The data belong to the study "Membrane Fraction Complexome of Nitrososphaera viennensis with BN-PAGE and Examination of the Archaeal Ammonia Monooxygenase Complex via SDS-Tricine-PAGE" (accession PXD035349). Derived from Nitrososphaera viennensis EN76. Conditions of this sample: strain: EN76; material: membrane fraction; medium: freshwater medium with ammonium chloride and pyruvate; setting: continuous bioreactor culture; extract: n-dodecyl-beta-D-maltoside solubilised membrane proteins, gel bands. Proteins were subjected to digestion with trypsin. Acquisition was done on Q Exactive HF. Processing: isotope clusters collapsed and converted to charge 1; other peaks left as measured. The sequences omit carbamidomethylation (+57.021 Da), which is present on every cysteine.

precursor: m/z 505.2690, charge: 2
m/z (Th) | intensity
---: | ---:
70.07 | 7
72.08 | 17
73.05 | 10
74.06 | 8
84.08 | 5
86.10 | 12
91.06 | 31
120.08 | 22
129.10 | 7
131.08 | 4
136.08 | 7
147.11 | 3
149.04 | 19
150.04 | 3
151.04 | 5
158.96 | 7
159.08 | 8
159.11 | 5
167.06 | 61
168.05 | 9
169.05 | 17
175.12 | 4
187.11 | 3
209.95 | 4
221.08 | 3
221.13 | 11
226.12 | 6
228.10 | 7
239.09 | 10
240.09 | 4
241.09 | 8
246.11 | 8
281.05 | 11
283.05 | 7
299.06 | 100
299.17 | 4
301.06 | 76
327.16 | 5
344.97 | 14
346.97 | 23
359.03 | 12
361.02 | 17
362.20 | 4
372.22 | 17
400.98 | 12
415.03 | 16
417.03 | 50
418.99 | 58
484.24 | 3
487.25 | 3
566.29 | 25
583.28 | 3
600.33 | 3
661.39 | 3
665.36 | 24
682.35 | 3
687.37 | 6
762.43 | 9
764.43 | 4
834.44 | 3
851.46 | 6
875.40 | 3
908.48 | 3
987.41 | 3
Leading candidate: TGSVVGFSGAK
Estimated confidence: near certain
Mods: none; Precursor error: -0.6 ppm; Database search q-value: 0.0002; Taxon: Nitrososphaera viennensis; Residues whose order the peaks leave open: G6-F7, S8-A10
Peak assignments: 147.11 is y1+; 362.20 is y4+; 566.29 is y6+; 665.36 is y7+; 764.43 is y8+; 851.46 is y9+; 908.48 is y10+; 159.08 is b2+; 246.11 is b3+; 129.10 is y1-H2O+; 834.44 is y9-NH3+; 228.10 is b3-H2O+; 327.16 is b4-H2O+; 74.06 is a1+; 131.08 is a2+; 72.08 is V immonium; 84.08 is K-NH3 immonium; 120.08 is F immonium